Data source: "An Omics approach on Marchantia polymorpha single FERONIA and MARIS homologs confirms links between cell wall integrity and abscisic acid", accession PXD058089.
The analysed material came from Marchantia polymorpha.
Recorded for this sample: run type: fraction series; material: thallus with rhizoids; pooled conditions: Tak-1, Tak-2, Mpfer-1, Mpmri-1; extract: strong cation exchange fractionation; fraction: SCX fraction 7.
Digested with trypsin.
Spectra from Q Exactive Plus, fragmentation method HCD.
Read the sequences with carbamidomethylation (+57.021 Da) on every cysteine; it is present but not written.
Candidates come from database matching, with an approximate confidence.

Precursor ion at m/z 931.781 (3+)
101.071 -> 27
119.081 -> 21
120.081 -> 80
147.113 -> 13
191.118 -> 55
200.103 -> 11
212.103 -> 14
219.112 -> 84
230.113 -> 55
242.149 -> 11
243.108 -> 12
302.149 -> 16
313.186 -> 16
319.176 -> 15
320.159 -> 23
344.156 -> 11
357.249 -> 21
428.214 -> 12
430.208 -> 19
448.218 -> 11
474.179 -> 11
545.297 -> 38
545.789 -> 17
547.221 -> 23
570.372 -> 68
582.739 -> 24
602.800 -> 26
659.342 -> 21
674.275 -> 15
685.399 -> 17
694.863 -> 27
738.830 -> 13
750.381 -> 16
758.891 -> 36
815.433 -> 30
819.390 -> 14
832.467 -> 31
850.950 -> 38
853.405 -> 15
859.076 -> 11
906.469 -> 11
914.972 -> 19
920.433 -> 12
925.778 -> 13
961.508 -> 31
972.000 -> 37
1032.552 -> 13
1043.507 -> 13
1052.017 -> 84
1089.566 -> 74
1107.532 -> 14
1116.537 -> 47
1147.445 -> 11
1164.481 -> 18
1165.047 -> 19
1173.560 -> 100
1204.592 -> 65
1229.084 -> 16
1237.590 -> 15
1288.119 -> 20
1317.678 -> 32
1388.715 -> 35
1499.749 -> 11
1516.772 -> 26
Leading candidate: FATQNECNQAIQALDGAEFDGRPLK [99%]
Modifications: only the fixed ones | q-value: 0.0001 | Protein: RRM domain-containing protein (Mp_3g24820, A0AAF6B4H0) | Species: Marchantia polymorpha
Peak identities:
y1: 147.113
y3: 357.249
y5: 570.372
y6: 685.399
y7: 832.467
y8: 961.508
y9: 1032.552
y10: 1089.566
y11: 1204.592
y11++: 602.800
y12: 1317.678
y12++: 659.342
y13: 1388.715
y13++: 694.863
y14: 1516.772
y14++: 758.891
y15++: 815.433
y16++: 850.950
y17++: 914.972
y18++: 972.000
y19++: 1052.017
y20++: 1116.537
y21++: 1173.560
y22++: 1237.590
y23++: 1288.119
y23+++: 859.076
b2: 219.112
b3: 320.159
b4: 448.218
b10: 1164.481
y14-NH3: 1499.749
y14-NH3++: 750.381
y17-NH3++: 906.469
y19-NH3++: 1043.507
y20-H2O++: 1107.532
y21-NH3++: 1165.047
y22-NH3++: 1229.084
b3-H2O: 302.149
b4-H2O: 430.208
b6-NH3: 674.275
b10-NH3: 1147.445
a2: 191.118
prec-H2O+++: 925.778
internal QA: 200.103
internal TQ-H2O: 212.103
internal TQ: 230.113
internal IQ: 242.149
internal QN: 243.108
internal QAI: 313.186
internal TQN: 344.156
internal QALD: 428.214
internal CNQA: 474.179
imm. Q: 101.071
imm. F: 120.081